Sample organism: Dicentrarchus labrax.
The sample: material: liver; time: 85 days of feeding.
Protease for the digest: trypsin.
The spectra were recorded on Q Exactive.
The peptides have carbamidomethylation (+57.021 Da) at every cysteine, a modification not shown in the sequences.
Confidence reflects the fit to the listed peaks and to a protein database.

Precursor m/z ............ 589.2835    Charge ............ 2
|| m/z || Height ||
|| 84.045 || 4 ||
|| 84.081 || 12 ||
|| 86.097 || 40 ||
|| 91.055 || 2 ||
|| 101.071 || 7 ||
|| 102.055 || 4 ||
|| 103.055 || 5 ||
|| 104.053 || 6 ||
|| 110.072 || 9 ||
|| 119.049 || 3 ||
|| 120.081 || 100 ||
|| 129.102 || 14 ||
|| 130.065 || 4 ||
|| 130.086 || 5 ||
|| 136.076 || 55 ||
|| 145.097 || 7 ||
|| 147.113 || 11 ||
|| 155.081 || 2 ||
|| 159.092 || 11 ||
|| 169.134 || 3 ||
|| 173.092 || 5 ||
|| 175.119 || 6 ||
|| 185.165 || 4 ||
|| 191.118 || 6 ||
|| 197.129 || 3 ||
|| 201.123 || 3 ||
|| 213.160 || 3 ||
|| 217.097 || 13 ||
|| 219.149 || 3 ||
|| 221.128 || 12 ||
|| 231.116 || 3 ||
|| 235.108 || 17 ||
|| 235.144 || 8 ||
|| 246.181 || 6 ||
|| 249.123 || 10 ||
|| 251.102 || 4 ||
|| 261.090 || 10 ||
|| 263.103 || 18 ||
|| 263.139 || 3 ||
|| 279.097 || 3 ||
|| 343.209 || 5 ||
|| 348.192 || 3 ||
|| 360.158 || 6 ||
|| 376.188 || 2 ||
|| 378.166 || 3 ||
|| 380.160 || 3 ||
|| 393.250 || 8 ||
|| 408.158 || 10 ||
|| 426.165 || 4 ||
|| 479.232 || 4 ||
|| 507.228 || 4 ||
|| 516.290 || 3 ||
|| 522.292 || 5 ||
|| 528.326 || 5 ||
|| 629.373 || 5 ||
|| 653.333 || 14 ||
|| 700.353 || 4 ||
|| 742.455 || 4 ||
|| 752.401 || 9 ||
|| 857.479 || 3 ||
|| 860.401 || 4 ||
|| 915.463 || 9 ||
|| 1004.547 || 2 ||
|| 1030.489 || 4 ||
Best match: FDYVMEFVK
Estimated probability: 0.99
Modified residues: none | Residues the ladder does not order: none
Peak assignments:
120.081: immonium F
136.076: immonium Y
263.103: b2
235.108: a2
129.102: y1-H2O
653.333: y5
84.081: immonium K-NH3
147.113: y1
261.090: int. ME
408.158: b3-H2O
915.463: y7
752.401: y6
235.144: int. YV-CO
393.250: y3
246.181: y2
104.053: immonium M
360.158: int. VME
522.292: y4
130.086: y1-NH3
84.045: immonium E-H2O
1030.489: y8
102.055: immonium E
507.228: b4-H2O
251.102: int. DY-CO
426.165: b3
378.166: int. DYV
231.116: int. VM
263.139: int. YV
279.097: int. DY
376.188: int. EFV